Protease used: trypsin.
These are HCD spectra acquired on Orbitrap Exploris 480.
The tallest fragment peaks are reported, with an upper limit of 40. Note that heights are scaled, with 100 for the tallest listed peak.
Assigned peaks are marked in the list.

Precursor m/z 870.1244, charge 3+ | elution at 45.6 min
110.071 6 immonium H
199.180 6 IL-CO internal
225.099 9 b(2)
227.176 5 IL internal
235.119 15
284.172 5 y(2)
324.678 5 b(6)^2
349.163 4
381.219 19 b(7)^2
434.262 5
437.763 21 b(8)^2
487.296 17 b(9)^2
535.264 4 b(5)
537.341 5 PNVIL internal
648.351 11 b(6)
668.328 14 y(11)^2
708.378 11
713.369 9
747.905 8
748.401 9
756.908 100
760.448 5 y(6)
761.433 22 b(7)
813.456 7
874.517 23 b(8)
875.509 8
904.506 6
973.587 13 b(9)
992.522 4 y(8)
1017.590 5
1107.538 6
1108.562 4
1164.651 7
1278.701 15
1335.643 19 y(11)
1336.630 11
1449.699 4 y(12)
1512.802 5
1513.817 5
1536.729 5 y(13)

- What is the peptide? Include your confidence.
  HSPNVILIVVSNPMDTMTYLVHK (confidence 99%)

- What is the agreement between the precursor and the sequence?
  The theoretical value, m/z 870.1257, yields a relative error of -1.5 ppm.

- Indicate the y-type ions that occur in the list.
  y2, y6, y8, y11, y12 and y13.

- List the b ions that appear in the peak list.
  b2, b5, b6, b7, b8 and b9.